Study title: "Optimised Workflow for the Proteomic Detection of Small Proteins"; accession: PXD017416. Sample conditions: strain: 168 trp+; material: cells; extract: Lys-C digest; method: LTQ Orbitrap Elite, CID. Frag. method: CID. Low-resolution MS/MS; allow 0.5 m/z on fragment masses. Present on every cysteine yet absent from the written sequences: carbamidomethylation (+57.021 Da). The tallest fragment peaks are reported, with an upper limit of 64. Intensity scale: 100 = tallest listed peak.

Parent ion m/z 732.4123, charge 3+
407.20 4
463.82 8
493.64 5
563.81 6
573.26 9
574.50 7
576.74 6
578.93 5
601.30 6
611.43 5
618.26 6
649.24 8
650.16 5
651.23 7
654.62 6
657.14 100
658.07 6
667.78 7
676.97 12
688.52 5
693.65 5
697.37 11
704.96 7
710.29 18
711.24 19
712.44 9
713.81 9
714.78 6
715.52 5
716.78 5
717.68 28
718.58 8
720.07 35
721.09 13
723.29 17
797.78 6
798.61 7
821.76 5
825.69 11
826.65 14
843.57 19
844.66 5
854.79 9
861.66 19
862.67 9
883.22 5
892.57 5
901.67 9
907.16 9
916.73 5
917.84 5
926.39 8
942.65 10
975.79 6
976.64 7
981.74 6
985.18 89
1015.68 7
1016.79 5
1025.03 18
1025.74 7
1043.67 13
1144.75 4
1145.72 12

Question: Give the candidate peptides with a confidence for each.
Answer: LLPGRMGGEQITVQNLEIVK
Match probability: 99%

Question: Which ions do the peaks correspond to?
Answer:
601.30	y5
715.52	y6
843.57	y7
942.65	y8
1043.67	y9
578.93	y10²⁺
985.18	y18²⁺
657.14	y18³⁺
676.97	b13²⁺
854.79	b16²⁺
1025.03	b19²⁺
697.37	y6-H2O or a7
844.66	y7 M+1

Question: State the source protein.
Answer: Large ribosomal subunit protein uL3 (rplC, P42920), residues 159 to 178.

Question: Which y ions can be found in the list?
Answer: y5, y6, y7, y8, y9, y10 and y18.